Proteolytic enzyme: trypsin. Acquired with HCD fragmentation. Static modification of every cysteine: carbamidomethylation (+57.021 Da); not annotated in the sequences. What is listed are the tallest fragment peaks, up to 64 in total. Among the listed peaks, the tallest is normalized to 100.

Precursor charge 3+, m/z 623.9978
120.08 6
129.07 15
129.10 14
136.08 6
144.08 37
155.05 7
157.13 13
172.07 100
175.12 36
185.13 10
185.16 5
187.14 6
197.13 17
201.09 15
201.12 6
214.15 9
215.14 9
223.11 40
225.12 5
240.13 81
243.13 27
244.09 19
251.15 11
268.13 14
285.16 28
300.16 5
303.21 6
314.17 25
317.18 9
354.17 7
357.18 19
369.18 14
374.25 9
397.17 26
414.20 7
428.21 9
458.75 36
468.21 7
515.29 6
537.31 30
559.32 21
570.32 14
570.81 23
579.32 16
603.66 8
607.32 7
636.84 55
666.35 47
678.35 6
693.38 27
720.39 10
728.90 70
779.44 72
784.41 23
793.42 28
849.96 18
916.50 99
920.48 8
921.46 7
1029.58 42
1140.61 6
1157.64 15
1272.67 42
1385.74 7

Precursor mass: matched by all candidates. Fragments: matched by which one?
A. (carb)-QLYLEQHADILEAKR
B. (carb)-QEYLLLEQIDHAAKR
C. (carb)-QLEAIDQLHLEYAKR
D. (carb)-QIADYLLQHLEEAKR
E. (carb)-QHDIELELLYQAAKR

Best fit: C
Series b and y, matched ions: 7 for A, 5 for B, 22 for C, 7 for D and 5 for E.

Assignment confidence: confident
Matched peaks: {"136.08": "imm Y", "144.08": "a1", "157.13": "internal AI-28", "172.07": "b1", "175.12": "y1", "185.13": "internal AI", "201.09": "internal EA", "215.14": "internal LE-28", "225.12": "internal LE-18", "243.13": "internal LE", "244.09": "internal DQ", "251.15": "internal LH", "268.13": "b2-17", "285.16": "b2", "300.16": "internal AID", "303.21": "y2", "314.17": "internal LEA", "357.18": "internal IDQ", "374.25": "y3", "397.17": "b3-17", "414.20": "b3", "428.21": "internal AIDQ", "458.75": "y7(2+)", "468.21": "b4-17", "515.29": "y8(2+)", "537.31": "y4", "570.32": "y9-18(2+)", "570.81": "y9-17(2+)", "579.32": "y9(2+)", "636.84": "y10(2+)", "666.35": "y5", "693.38": "y11(2+)", "720.39": "y12-17(2+)", "728.90": "y12(2+)", "779.44": "y6", "784.41": "y13-18(2+)", "793.42": "y13(2+)", "849.96": "y14(2+)", "916.50": "y7", "1029.58": "y8", "1140.61": "y9-17", "1157.64": "y9", "1272.67": "y10", "1385.74": "y11"}